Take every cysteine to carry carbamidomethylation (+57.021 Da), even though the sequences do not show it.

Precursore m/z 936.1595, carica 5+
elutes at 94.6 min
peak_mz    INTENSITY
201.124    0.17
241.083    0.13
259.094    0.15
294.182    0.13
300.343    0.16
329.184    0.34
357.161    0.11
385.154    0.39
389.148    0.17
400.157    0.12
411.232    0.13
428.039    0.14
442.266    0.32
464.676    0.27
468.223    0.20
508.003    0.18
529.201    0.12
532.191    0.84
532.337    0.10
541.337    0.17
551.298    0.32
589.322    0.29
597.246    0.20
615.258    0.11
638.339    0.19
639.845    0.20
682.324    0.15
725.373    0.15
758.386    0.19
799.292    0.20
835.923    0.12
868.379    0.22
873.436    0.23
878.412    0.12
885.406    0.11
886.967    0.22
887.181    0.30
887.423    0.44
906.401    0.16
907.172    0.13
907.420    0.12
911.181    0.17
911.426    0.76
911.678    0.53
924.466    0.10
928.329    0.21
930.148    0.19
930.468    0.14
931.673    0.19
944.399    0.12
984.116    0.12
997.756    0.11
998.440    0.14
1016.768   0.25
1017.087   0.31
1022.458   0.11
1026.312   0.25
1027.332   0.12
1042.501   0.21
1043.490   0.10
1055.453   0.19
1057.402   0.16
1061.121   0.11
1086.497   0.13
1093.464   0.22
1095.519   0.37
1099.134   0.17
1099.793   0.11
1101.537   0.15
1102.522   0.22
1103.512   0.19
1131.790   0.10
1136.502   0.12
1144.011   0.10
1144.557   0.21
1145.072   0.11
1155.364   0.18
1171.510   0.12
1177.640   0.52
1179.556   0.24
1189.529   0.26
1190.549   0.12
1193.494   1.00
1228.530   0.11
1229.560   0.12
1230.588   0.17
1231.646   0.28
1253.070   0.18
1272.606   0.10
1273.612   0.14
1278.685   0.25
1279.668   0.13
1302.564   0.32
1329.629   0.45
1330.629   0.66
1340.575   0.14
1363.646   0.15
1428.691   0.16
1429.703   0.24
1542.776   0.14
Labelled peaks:
b8-H3PO4++: 464.676
y25+++: 1016.768
b8: 1026.312
y20-H3PO4++: 1179.556
y7: 873.436
y27+++: 1093.464
y21+++: 868.379
b8-H3PO4: 928.329
b4: 468.223
b7-H3PO4: 799.292
b5-H2O: 597.246
b9: 1155.364
y21-H3PO4++: 1253.070
CDL internal: 389.148
y10: 1230.588
b9-H3PO4: 1057.402
y9: 1101.537
y18-H3PO4++: 1086.497
b7-H3PO4++: 400.157
b9-H3PO4++: 529.201
y23+++: 944.399
y24+++: 997.756
y20++: 1228.530
b5: 615.258
y17-NH3++: 1043.490
y19-H3PO4++: 1144.011
y28+++: 1131.790
Call: HTTQM[Oxidation]S[Phospho]DEEEDDDGCDLFADS[Phospho]EKEEEDIEDIEENTRPK 90%
Mods: oxidation on M5, phosphorylation on S6 and phosphorylation on S21
Error: +4.2 ppm
Matched intensity: 22%
Bonds covered: 14 of 37
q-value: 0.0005
Precursor neutral mass: 4675.761 Da

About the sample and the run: Organism: Homo sapiens. Sample conditions: strain: Jurkat (CD22BBz CAR clone) co-incubated with NALM6; material: cells; time: 15 min co-incubation; extract: phosphopeptides (TiO2 and Fe-NTA enrichment); fraction: high pH fraction 11. Protein digestion was performed with trypsin. The instrument was Q Exactive HF-X, and the fragmentation method was HCD.